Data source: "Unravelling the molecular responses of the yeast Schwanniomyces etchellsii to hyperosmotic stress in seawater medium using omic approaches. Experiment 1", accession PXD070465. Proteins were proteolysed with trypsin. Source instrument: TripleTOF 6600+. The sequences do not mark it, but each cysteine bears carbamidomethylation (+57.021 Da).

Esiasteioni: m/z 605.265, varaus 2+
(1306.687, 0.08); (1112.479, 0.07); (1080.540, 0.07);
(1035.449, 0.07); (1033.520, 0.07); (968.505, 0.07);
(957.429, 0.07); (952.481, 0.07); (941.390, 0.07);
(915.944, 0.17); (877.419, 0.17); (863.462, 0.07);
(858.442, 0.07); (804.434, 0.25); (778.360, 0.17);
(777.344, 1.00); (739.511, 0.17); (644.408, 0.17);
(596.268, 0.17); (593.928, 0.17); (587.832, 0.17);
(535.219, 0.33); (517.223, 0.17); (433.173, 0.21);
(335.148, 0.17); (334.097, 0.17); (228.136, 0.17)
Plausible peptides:
#1 SDMVELEACR | 0.90
Formula: C47H80N14O19S2
Monoisotopic mass: 1208.5166 Da
Intensity explained: 45%
Backbone bonds with an ion: 3 of 9
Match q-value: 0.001
Order taken from the database: S1-V4, E5-L6, E7-A8, C9-R10
Annotated peaks: 335.148 = y2 | 433.173 = b4 | 517.223 = y4-H2O | 535.219 = y4 | 596.268 = precursor-H2O²⁺ | 777.344 = y6